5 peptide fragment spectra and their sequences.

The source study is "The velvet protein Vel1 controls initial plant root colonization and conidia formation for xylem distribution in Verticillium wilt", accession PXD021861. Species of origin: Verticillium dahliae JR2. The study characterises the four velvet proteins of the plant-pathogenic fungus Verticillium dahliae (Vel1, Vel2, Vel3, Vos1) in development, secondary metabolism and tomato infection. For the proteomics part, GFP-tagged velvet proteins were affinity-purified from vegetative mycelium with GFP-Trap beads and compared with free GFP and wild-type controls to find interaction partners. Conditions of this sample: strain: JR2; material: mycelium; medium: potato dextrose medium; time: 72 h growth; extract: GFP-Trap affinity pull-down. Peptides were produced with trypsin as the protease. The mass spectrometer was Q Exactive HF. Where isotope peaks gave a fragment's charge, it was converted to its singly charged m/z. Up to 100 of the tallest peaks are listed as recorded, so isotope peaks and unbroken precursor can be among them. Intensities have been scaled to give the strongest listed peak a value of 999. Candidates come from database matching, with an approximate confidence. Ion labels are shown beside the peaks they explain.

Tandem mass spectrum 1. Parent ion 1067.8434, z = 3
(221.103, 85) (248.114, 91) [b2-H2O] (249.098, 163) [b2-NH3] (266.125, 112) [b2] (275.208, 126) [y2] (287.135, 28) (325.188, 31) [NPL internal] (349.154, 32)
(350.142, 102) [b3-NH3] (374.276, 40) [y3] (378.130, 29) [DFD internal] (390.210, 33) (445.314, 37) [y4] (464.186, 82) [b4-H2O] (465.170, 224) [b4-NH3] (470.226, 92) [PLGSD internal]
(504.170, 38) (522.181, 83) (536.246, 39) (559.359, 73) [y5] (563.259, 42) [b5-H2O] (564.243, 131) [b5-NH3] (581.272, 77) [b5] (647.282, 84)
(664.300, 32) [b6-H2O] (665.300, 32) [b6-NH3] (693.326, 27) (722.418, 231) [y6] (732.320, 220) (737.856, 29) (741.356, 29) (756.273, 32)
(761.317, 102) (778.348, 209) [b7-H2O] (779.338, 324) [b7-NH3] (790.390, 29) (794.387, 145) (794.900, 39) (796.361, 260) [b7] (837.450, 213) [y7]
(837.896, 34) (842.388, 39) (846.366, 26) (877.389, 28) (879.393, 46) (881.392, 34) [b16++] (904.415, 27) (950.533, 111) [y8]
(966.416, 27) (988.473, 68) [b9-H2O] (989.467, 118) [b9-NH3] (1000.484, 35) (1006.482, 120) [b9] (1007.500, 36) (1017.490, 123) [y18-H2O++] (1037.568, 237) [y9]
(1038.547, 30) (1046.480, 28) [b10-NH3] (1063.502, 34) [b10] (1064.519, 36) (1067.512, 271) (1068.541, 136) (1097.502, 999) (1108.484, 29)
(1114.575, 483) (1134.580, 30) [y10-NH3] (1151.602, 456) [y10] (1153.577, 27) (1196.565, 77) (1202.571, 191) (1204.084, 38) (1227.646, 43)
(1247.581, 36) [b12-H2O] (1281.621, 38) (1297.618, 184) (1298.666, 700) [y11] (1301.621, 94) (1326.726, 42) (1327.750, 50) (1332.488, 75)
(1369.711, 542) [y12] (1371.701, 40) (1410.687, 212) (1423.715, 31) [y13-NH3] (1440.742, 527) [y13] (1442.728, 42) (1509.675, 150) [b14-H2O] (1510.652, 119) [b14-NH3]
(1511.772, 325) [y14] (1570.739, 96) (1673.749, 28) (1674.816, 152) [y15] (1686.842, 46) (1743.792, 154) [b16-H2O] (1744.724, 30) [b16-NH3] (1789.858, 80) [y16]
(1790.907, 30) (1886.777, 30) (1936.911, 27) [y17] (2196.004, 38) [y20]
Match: QHTDVTNPLGSDFDYAAAFNSLDYNAVKK - high
Calculated monoisotopic mass: 3200.5051 Da

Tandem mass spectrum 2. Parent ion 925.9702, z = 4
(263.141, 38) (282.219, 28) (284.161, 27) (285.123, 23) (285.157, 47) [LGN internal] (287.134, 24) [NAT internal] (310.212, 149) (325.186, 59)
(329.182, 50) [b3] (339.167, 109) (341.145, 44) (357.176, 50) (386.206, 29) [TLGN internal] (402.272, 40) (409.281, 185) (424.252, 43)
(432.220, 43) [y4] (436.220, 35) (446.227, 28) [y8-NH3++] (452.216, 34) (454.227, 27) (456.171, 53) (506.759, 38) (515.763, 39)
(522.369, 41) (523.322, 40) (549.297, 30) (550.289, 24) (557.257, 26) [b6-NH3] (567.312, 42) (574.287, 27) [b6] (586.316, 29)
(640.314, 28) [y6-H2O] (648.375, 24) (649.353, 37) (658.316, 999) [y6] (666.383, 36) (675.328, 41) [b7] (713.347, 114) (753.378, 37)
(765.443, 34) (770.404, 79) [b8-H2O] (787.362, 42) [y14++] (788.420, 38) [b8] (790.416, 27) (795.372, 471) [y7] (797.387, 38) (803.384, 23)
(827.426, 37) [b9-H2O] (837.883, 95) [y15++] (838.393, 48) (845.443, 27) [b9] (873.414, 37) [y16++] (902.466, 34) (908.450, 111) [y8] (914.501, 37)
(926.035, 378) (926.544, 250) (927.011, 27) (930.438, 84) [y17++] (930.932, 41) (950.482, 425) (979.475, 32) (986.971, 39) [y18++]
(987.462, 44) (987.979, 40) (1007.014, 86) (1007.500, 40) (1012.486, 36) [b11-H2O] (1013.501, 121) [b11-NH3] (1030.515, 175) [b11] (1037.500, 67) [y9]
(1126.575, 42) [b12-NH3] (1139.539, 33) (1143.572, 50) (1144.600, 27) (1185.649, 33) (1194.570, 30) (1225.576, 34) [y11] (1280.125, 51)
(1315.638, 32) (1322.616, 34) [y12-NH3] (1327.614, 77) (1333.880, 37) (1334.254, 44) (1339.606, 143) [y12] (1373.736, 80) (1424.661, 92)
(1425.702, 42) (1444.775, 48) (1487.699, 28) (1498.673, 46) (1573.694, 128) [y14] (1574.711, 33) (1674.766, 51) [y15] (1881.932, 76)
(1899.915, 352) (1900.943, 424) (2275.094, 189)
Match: QVTTGSTLGNAIGNITSLLNATSFNSTEIHPEGEAR - fairly high
Calculated monoisotopic mass: 3699.8340 Da

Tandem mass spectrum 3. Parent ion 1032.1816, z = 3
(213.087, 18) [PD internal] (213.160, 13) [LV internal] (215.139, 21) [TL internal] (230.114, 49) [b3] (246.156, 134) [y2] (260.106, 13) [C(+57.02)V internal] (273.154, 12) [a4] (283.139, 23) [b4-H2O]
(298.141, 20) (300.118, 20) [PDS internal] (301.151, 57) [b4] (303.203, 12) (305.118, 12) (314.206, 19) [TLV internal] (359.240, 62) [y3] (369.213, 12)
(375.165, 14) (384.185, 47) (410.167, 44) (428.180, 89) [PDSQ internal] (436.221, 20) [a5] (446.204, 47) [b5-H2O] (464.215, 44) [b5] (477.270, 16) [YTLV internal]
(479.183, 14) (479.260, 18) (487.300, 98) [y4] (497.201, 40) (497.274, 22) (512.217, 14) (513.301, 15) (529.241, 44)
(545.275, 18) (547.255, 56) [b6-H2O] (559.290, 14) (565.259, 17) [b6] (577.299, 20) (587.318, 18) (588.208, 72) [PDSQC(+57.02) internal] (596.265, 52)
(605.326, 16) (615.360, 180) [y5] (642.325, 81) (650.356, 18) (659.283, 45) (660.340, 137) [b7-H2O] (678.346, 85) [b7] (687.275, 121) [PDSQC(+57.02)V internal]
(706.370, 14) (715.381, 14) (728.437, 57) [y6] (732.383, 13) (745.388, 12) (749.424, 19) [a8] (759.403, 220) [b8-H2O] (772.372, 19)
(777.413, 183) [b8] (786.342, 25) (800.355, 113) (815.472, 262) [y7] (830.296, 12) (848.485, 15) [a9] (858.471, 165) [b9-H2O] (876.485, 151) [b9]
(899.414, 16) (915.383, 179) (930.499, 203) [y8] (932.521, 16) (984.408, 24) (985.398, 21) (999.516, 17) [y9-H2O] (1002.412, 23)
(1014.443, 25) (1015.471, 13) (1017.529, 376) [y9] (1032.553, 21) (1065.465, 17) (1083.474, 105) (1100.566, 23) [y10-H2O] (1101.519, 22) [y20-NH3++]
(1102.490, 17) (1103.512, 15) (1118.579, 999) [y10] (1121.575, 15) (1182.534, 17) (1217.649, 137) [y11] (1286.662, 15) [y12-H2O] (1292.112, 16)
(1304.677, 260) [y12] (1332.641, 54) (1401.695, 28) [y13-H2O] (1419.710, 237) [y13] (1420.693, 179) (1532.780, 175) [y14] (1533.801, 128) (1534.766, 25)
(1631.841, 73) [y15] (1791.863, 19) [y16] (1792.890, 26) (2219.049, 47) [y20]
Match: TAGAYTLVVPDSQC(+57.02)VIDSVTSDSIQQIAR - high
Calculated monoisotopic mass: 3093.5288 Da

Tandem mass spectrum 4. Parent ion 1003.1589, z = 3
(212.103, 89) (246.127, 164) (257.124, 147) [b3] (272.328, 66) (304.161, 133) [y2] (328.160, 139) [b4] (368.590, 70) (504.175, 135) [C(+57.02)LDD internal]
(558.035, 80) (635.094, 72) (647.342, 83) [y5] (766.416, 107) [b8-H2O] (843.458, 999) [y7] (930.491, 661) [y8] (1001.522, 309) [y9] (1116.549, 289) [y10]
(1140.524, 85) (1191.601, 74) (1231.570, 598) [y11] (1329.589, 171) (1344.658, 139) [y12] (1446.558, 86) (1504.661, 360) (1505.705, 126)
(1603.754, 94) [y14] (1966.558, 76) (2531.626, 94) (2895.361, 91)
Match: NAAALETIESASFVVC(+57.02)LDDASPVTLEER - fairly high
Calculated monoisotopic mass: 3006.4492 Da

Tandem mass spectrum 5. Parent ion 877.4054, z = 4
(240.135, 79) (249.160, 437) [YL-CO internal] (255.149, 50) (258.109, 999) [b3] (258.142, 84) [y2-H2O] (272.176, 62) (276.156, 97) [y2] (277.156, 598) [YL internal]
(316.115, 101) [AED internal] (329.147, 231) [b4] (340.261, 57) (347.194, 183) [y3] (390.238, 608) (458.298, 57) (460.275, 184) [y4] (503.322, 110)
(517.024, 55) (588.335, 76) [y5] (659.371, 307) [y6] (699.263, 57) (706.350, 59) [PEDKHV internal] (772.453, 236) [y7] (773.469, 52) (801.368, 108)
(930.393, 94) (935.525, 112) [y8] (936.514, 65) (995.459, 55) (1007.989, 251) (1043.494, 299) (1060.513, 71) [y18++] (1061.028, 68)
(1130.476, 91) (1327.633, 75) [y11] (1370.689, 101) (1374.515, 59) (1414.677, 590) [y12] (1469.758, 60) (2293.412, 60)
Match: DAAAEDAEEKVEEPEDKHVSYNDYLAQLAEK - fairly high
Calculated monoisotopic mass: 3505.6009 Da